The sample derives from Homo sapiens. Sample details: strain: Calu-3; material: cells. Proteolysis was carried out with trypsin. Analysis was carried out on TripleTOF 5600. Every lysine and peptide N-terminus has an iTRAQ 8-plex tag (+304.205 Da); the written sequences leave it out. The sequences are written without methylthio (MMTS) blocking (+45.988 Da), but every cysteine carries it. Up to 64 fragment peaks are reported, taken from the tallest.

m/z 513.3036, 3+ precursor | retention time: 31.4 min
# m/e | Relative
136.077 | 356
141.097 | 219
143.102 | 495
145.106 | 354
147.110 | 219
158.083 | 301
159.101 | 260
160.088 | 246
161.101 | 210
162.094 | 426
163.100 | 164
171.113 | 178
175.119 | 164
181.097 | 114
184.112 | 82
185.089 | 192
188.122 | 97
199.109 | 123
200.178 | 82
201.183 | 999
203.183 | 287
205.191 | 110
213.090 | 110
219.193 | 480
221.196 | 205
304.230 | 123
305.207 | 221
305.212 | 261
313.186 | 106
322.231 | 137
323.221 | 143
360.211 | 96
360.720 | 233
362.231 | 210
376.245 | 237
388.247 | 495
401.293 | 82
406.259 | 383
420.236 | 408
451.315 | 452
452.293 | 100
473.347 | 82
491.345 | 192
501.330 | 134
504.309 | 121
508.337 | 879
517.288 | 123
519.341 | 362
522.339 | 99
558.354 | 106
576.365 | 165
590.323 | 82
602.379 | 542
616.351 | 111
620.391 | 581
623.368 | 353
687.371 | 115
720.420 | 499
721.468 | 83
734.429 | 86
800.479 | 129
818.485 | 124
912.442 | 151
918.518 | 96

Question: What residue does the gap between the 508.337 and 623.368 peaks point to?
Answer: For a gap of 115.031, the match is aspartate (D), with residue mass 115.027.

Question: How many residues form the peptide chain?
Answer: Residues: 9.

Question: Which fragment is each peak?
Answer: y(1) +K at 451.315, y(2) +G at 508.337, y(3) +D at 623.368, y(4) +P at 720.420, y(4)++ at 360.720, y(6) +PT at 918.518, b(1) +T at 406.259, b(2) +L at 519.341, b(3) +T at 620.391, b(5) +PT at 818.485, b(2)-H2O at 501.330, b(3)-H2O at 602.379, b(5)-H2O at 800.479, a(2) at 491.345, whole tag at 305.212

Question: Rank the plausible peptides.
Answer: TLTPTPDGK (near certain)

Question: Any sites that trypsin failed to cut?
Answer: Count: 0.

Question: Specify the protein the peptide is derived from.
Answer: Rho guanine nucleotide exchange factor 1 (ARHGEF1, Q92888), residues 693 to 701.